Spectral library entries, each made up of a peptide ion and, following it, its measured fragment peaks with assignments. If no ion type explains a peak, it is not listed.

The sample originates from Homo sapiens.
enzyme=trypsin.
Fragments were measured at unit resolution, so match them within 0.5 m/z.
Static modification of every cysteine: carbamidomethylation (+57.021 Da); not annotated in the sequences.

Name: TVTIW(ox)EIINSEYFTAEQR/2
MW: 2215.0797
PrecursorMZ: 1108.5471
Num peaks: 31
432.29 46 y3
503.42 31 y4
604.39 51 y5
728.27 26 b6-H2O
746.63 10 b6
751.37 85 y6
752.48 21 y6 iso1
841.44 30 b7-H2O
914.63 53 y7
954.48 40 b8-H2O
1008.50 12 y16++
1043.57 37 y8
1069.57 21 b9-NH3
1130.58 15 y9
1244.51 100 y10
1245.64 60 y10 iso1
1302.59 16 b11
1340.64 22 y11-NH3
1357.64 43 y11
1358.78 18 y11 iso1
1447.67 36 b12-H2O
1470.50 14 y12
1595.80 21 b13-NH3
1599.71 27 y13
1695.75 13 b14-H2O
1696.60 11 b14-H2O iso1
1713.90 37 b14
1767.01 23 b15-H2O
1784.78 31 b15
1801.70 12 y14
1896.95 14 b16-NH3 or y15-H2O
Est. probability: 0.90